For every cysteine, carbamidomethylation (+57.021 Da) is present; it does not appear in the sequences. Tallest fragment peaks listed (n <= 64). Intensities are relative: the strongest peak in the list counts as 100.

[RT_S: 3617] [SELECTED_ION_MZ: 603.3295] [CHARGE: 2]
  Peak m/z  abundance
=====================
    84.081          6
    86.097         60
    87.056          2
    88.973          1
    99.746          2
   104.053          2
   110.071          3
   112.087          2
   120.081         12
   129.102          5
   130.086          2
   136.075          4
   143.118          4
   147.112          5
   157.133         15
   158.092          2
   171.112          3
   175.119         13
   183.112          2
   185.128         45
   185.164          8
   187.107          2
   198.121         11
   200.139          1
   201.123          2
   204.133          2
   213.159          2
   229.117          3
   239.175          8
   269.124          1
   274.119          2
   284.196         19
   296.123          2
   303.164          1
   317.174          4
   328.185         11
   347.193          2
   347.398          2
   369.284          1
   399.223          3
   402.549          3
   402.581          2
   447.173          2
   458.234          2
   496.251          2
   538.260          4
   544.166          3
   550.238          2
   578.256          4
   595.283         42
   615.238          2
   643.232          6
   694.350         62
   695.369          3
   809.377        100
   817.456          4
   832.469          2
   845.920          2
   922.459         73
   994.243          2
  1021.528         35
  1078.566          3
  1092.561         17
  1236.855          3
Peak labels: 175.119 = y1, 538.260 = y4, 595.283 = y5, 694.350 = y6, 809.377 = y7, 922.459 = y8, 1021.528 = y9, 1092.561 = y10, 185.128 = b2, 284.196 = b3, 158.092 = y1-NH3, 578.256 = y5-NH3, 157.133 = a2, 143.118 = internal AV-CO, 171.112 = internal AV, 185.164 = internal VL-CO, 201.123 = internal LD-CO, 213.159 = internal VL, 229.117 = internal LD, 328.185 = internal VLD, 399.223 = internal AVLD, 86.097 = imm(L/I), 112.087 = imm(R-NH3), 120.081 = imm(F)
Rank 1: LAVLDVGSFER
Probability: 99%
Chemical formula: C54H88N14O17
Precursor error: -0.6 ppm
Share of listed intensity explained: 82%
Bonds covered: 8 of 10
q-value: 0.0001
Protein: cAMP-dependent protein kinase type II regulatory subunit (G4LV34)
Protein positions: 333-343
Protein's organism: Schistosoma mansoni
Neutral mass: 1204.644 Da
Residues whose order the peaks leave open: S8-E10

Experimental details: The origin of the sample is Schistosoma mansoni. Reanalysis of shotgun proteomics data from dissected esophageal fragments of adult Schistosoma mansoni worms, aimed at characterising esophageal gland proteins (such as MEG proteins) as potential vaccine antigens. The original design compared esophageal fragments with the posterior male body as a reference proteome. Proteins were digested with trypsin. Data were collected on Q Exactive HF.